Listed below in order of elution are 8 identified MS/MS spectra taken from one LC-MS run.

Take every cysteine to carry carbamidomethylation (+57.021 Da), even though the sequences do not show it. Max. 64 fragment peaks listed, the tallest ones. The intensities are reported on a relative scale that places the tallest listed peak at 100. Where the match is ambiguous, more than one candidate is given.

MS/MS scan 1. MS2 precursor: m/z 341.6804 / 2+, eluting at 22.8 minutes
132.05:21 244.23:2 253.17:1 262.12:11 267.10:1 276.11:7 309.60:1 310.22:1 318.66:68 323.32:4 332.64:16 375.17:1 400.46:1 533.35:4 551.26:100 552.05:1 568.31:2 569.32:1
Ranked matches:
#1 GGAHEVI, probability 90%
Molecular formula: C29H47N9O10
Calculated mass: 681.3446 Da
Matched intensity: 59%
Bonds covered: 2 of 6
Residues whose order the peaks leave open: G1-H4, E5-V6
Peak assignments:
y1+ 132.05
b4+ 323.32
parent-H2O++ 332.64
b6-H2O+ 533.35
b6+ 551.26

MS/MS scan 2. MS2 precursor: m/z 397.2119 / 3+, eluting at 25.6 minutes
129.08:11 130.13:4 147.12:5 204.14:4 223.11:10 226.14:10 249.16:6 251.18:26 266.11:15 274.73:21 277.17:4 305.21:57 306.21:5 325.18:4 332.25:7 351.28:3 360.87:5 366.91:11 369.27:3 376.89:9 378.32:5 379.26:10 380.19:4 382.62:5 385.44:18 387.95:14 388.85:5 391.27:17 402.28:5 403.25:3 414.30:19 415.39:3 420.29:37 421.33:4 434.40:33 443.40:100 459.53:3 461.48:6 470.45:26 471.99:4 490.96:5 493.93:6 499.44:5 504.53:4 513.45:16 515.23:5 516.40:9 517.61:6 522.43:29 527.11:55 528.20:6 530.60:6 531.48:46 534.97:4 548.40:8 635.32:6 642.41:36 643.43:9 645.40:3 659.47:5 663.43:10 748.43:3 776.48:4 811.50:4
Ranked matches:
#1 HLYLDKDTGK, probability 99%
Molecular formula: C53H84N14O17
Calculated mass: 1188.6139 Da
Matched intensity: 67%
Bonds covered: 9 of 9
Residues whose order the peaks leave open: none
Peak assignments:
y1-H2O+ 129.08
y1+ 147.12
y2+ 204.14
b2+ 251.18
y5++ 274.73
y3+ 305.21
y6++ 332.25
b6-H2O++ 376.89
parent-H2O+++ 391.27
y4-H2O+ 402.28
b3+ 414.30
b3+ iso1 415.39
y4+ 420.29
y4+ iso1 421.33
b7-H2O++ 434.40
b7++ 443.40
y8++ 470.45
b8++ 493.93
b9-H2O++ 513.45
b9++ 522.43
y9++ 527.11
y5+ 548.40
b5+ 642.41
b5+ iso1 643.43
y6-H2O+ 645.40
y6+ 663.43
y7+ 776.48

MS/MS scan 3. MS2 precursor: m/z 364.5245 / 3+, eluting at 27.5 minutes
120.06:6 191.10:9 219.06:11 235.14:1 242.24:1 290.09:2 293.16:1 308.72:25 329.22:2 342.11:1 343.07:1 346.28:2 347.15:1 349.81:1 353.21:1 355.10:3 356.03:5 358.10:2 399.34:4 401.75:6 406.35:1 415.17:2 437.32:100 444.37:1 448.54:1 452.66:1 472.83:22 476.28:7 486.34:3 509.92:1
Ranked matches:
#1 FAAADGRVER, probability 90%
Molecular formula: C46H74N16O15
Calculated mass: 1090.5520 Da
Matched intensity: 79%
Bonds covered: 4 of 9
Residues whose order the peaks leave open: A4-D5, G6-R10
Peak assignments:
a2+ 191.10
b2+ 219.06
y5++ 308.72
y7++ 401.75
y8++ 437.32
y9++ 472.83
b5+ 476.28

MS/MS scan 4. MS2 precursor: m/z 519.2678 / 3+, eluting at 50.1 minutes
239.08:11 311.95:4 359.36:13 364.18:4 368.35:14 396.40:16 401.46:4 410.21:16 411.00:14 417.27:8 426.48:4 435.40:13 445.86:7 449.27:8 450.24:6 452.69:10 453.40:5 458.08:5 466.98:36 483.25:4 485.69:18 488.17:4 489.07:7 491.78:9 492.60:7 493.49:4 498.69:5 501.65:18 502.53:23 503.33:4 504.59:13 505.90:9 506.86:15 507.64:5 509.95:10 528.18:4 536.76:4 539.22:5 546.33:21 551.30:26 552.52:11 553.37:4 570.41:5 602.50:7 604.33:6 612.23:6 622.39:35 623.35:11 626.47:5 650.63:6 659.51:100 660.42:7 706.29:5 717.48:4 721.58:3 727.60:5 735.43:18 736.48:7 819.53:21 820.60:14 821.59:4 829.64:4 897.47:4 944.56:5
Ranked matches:
#1 THNMKDGIIELER, probability 99%
Molecular formula: C65H110N20O22S
Calculated mass: 1554.7824 Da
Matched intensity: 30%
Bonds covered: 8 of 12
Residues whose order the peaks leave open: M4-K5, G7-I8, L11-R13
Peak assignments:
b2+ 239.08
b6++ 364.18
y3+ 417.27
b8++ 449.27
y12+++ 485.69
b9++ 505.90
y4+ 546.33
b10++ 570.41
y10++ 602.50
b5+ 612.23
y5+ or y11++ 659.51
y7+ 829.64
b8+ 897.47
y8+ 944.56

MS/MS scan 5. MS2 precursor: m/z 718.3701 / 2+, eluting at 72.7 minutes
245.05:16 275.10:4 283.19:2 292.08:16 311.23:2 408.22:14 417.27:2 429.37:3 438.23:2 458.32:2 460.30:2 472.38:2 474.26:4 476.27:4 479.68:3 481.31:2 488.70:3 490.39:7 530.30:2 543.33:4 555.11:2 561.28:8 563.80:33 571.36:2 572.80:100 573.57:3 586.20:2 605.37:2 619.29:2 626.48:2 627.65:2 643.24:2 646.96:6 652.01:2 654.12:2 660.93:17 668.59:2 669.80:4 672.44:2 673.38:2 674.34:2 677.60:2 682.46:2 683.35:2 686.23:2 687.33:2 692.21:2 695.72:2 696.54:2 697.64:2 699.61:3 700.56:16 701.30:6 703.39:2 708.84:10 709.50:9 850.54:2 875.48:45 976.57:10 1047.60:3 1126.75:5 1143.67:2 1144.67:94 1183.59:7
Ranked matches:
#1 YQPATPTFLNAGR, probability 99%
Molecular formula: C65H98N18O19
Calculated mass: 1434.7256 Da
Matched intensity: 65%
Bonds covered: 6 of 12
Residues whose order the peaks leave open: Y1-Q2, P6-F8, N10-R13
Peak assignments:
b2-NH3+ 275.10
b2+ 292.08
y4+ 417.27
y8-H2O++ 429.37
y9++ 488.70
y5+ 530.30
b5-H2O+ 543.33
b5+ 561.28
y11-H2O++ 563.80
y11++ 572.80
parent-H2O++ 709.50
y8+ 875.48
y9+ 976.57
y10+ 1047.60
y11-H2O+ 1126.75
y11+ 1144.67

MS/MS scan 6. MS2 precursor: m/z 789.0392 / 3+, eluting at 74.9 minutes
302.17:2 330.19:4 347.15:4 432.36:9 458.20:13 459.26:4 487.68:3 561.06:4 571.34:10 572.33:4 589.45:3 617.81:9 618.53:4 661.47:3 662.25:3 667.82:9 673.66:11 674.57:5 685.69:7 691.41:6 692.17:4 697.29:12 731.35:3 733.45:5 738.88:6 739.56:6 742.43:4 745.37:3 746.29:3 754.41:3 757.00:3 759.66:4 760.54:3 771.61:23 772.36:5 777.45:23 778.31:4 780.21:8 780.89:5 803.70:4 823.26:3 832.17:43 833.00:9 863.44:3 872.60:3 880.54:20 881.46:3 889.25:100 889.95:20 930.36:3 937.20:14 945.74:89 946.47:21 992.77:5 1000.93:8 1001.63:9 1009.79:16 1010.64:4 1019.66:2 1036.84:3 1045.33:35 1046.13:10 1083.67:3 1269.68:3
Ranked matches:
#1 EFAQLNGEEINEQPSNFKDR, probability 99%
Molecular formula: C101H153N29O37
Calculated mass: 2364.0982 Da
Matched intensity: 55%
Bonds covered: 8 of 19
Residues whose order the peaks leave open: E1-F2, G7-E8, E9-I10, N11-Q13, P14-R20
Peak assignments:
b3-H2O+ 330.19
y7++ 432.36
b4-H2O+ 458.20
b5-H2O+ 571.34
b5+ 589.45
y10++ 617.81
y17+++ 673.66
y18+++ 697.29
y12++ 738.88
b7-H2O+ 742.43
y14++ 832.17
y7+ 863.44
y15++ or b8+ 889.25
y16++ 945.74
y17-NH3++ or y17-H2O++ 1000.93
y17++ 1009.79
y18++ 1045.33

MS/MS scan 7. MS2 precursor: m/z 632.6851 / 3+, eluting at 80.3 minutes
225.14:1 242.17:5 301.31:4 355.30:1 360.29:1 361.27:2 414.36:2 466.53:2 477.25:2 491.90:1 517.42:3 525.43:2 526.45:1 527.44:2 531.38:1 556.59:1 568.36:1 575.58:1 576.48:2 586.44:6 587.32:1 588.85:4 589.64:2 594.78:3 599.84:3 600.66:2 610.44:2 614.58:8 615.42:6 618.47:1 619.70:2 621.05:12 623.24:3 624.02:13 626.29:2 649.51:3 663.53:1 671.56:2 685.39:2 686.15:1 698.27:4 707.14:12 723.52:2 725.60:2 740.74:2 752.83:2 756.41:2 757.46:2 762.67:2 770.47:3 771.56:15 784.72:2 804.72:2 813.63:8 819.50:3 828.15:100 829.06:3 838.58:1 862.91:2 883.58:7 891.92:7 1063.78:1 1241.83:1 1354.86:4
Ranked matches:
#1 LQLEDVSENKNVIIPGK, probability 99%
Molecular formula: C83H142N22O28
Calculated mass: 1895.0364 Da
Matched intensity: 52%
Bonds covered: 9 of 16
Residues whose order the peaks leave open: S7-V12, P15-K17
Peak assignments:
b2+ 242.17
y3+ 301.31
y4+ 414.36
y5+ 527.44
y11++ 599.84
y12++ 649.51
b12++ 685.39
y13++ 707.14
y7-NH3+ 723.52
y14++ 771.56
y15++ 828.15
y16++ 891.92

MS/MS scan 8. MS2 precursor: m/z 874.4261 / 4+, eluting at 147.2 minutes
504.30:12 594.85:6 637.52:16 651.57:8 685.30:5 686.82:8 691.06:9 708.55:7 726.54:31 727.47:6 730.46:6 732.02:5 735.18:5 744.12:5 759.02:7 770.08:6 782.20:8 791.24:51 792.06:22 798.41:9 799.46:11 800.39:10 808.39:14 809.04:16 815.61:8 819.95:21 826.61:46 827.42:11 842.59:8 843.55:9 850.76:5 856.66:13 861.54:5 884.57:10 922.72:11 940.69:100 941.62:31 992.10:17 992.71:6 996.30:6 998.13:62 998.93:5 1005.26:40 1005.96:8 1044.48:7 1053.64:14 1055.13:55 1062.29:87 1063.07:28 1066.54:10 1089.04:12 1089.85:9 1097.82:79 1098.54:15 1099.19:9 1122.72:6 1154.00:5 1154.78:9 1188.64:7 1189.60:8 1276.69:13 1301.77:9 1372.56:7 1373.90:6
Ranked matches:
#1 FKEVPELTDEIANELDAEANTVDEYKENLR, probability 90%
Molecular formula: C151H236N38O57
Calculated mass: 3493.6737 Da
Matched intensity: 57%
Bonds covered: 13 of 29
Residues whose order the peaks leave open: F1-V4, P5-E6, T8-E10, L15-D16, N20-V22, D23-R30
Peak assignments:
b4+ 504.30
b10++ 594.85
b11++ 651.57
b12++ 686.82
y11++ 691.06
y18+++ 708.55
y12++ 726.54
b6+ 730.46
b13++ 744.12
y13++ 791.24
b14++ 808.39
y14++ 826.61
b7+ 843.55
b16++ or y24+++ 922.72
y16++ 940.69
y26+++ 998.13
y17++ 1005.26
y18++ 1062.29
y8+ 1066.54
y19++ 1097.82
y20++ 1154.00
b10+ 1188.64
b11+ 1301.77
b12+ 1372.56

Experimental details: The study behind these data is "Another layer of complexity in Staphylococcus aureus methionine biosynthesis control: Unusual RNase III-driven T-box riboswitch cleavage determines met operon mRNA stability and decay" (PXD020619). The sample is from Staphylococcus aureus subsp. aureus str. Newman. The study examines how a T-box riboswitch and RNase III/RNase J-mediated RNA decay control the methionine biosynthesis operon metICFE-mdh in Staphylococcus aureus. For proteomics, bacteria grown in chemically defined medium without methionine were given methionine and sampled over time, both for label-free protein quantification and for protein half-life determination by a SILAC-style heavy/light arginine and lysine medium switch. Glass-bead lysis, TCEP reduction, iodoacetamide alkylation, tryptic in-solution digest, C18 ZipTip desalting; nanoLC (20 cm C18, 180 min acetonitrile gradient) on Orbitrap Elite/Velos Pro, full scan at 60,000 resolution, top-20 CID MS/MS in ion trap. Digestion of the proteins employed trypsin. Precursors were fragmented using CID. Fragment tolerance: 0.5 m/z.